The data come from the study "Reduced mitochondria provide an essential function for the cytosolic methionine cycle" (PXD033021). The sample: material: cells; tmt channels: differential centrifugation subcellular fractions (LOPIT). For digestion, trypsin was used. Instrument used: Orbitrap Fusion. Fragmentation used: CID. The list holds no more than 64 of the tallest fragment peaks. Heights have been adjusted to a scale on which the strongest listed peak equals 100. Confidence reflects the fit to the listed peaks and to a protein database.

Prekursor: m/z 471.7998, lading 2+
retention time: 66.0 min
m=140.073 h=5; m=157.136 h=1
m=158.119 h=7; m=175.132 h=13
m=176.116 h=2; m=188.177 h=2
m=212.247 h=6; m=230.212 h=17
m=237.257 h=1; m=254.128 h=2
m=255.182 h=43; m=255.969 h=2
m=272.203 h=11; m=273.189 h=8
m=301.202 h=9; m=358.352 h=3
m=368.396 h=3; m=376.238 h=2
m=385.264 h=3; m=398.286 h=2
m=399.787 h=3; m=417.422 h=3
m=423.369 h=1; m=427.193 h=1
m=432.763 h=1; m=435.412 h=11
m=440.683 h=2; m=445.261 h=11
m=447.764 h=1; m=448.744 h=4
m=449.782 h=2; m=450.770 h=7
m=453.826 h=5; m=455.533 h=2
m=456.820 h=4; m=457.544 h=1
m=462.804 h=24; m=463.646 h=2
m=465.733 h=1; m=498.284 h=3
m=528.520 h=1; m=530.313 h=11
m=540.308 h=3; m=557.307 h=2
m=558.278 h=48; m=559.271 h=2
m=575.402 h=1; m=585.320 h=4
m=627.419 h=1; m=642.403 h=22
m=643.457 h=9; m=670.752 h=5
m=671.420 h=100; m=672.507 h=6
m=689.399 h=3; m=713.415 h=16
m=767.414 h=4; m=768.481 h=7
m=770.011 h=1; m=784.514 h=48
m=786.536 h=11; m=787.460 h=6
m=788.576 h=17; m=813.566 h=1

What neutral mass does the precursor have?
941.585 Da [(m/z − 1.00728) × 2].

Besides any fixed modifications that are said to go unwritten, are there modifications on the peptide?
Yes; a TMT 6/10/11-plex tag on the N-terminus.

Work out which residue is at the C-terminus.
R (arginine).

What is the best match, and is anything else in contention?
(tmt)-AGSILPR, 95%

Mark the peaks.
ion	m/z
b5	671.420
precursor-18^2+	462.804
y6	642.403
b3	445.261
b1	301.202
b6	768.481
y3	385.264